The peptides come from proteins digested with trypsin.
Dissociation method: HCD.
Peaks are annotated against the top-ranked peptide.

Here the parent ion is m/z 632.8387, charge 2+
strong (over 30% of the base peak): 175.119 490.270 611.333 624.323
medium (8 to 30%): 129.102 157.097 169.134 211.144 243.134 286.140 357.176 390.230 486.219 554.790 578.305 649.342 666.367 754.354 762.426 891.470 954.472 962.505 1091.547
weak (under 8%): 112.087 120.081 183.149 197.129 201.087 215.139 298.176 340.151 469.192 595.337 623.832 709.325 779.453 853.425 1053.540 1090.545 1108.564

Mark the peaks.
m/z 175.119: y1
m/z 595.337: y4
m/z 666.367: y5
m/z 779.453: y6
m/z 390.230: y6++
m/z 490.270: y8++
m/z 554.790: y9++
m/z 157.097: b1
m/z 286.140: b2
m/z 357.176: b3
m/z 486.219: b4
m/z 1090.545: b9
m/z 578.305: y4-NH3
m/z 649.342: y5-NH3
m/z 762.426: y6-NH3
m/z 891.470: y7-NH3
m/z 962.505: y8-NH3
m/z 1091.547: y9-NH3
m/z 129.102: a1
m/z 623.832: parent-H2O++
m/z 624.323: parent-NH3++
m/z 201.087: int EA
m/z 215.139: int EI-CO
m/z 243.134: int EI
m/z 112.087: imm(R-NH3)

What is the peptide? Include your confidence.
[Carbamyl]-LEAEIATYRR
Est. probability: 0.99

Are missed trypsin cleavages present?
1 left uncut: after R9.

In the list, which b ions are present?
b1, b2, b3, b4 and b9.